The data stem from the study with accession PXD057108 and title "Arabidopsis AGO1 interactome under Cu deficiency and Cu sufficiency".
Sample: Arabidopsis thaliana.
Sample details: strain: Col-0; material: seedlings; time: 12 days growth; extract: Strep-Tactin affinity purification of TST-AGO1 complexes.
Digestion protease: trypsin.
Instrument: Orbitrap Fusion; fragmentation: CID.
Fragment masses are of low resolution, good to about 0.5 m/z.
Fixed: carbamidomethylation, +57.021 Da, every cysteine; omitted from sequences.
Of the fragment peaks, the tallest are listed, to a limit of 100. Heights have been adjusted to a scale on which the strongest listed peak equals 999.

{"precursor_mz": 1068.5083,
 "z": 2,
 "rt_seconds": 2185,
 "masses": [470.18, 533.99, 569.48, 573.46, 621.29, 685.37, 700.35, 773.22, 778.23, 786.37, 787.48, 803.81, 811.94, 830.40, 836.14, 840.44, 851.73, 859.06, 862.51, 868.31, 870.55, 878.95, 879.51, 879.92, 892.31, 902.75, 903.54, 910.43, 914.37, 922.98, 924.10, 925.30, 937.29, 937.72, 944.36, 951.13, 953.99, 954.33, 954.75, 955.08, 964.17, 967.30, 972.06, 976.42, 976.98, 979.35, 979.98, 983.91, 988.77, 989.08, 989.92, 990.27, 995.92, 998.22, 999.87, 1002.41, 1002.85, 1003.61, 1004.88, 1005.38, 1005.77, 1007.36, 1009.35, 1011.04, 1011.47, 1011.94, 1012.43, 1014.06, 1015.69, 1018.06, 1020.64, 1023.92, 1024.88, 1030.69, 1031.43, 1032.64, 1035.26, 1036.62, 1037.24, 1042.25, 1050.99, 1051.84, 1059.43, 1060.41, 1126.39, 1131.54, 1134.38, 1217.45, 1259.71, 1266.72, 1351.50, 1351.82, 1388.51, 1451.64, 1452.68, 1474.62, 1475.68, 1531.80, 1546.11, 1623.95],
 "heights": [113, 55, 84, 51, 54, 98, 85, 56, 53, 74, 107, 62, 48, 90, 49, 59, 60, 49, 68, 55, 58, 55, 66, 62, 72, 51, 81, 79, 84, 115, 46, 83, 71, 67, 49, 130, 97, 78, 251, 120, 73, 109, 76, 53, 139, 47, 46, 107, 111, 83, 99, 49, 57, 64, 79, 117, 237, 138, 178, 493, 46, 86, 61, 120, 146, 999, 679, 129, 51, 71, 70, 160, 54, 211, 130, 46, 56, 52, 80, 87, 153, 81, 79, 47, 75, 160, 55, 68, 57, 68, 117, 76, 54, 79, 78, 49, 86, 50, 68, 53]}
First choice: SPFGSDASQKETDTPEAAVAK
Certainty: almost certain
Theoretical neutral mass: 2135.0019 Da; Intensity explained: 13%; Backbone bonds with an ion: 6 of 20; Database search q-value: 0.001; Precursor neutral mass: 2135.002 Da
Assignments: 685.37: y7; 786.37: y8; 1002.41: y10; 1131.54: y11; 1259.71: y12; 1474.62: y14; 1005.38: b10; 1134.38: b11; 1451.64: b14; 1217.45: b12-18; 1452.68: b14 M+1